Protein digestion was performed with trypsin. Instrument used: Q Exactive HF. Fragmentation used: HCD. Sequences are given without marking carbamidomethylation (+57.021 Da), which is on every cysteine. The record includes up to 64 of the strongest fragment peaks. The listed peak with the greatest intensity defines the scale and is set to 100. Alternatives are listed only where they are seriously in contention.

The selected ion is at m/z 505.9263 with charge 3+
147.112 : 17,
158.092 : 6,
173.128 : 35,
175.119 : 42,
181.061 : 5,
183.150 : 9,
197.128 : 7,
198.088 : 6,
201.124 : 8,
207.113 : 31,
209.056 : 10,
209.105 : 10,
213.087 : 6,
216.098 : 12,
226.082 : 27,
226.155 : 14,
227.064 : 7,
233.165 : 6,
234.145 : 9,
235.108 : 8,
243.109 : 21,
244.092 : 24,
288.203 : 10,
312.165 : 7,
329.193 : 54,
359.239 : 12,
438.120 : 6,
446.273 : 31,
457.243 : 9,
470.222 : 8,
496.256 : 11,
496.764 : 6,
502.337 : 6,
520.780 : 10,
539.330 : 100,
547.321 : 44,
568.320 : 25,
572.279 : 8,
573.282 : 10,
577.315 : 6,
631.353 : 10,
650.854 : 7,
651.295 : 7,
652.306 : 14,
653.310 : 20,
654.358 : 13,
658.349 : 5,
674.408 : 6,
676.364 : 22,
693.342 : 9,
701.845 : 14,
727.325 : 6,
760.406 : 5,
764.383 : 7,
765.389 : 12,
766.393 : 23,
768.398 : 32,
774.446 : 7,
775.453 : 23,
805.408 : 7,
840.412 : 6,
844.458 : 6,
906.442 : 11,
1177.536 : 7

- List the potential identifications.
    LPKEDQEETSAIR [0.99]

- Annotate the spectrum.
  547.321 y(5) | 175.119 y(1) | 446.273 y(4) | 676.364 y(6) | 701.845 y(12)²⁺ | 359.239 y(3) | 288.203 y(2) | 183.150 a(2) | 470.222 int(PKED) | 805.408 y(7) | 1177.536 y(10) | 727.325 int(PKEDQE) | 158.092 y(1)-NH3 | 840.412 b(7) | 658.349 y(6)-H2O